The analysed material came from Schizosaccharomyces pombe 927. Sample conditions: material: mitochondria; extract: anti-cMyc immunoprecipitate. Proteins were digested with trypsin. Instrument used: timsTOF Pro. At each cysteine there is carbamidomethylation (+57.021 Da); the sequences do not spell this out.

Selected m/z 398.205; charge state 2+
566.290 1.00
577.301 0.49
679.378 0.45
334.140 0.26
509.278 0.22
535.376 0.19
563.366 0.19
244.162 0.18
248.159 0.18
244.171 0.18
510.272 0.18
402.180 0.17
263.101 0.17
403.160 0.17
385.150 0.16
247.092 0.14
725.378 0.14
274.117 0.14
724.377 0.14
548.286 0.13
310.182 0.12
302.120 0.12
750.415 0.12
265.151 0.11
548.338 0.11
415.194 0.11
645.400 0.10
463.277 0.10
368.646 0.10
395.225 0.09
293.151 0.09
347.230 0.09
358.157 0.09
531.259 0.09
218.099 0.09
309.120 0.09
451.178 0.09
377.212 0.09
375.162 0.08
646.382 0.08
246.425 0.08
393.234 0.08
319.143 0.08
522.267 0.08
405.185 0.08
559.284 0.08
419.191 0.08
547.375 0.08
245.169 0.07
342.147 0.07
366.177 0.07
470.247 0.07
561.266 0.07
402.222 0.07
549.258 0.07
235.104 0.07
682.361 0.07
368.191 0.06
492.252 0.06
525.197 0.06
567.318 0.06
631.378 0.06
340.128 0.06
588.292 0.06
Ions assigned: 244.162 = y2 +PK, 577.301 = y5 +DAF, 724.377 = y6 +F, 334.140 = b3 +AFD, 559.284 = y5-H2O
Best hit: AFDAFPK
P(correct): 0.90
Modified residues: none
Formula: C39H54N8O10
Monoisotopic mass: 794.3963 Da
Intensity explained: 13%
Protein match: ER-derived vesicles protein 41 (erv41, O94283)
Protein positions: 12-18
Taxon: Schizosaccharomyces pombe
Observed mass: 794.395 Da
Order not fixed by the main ion series: A4-F5, P6-K7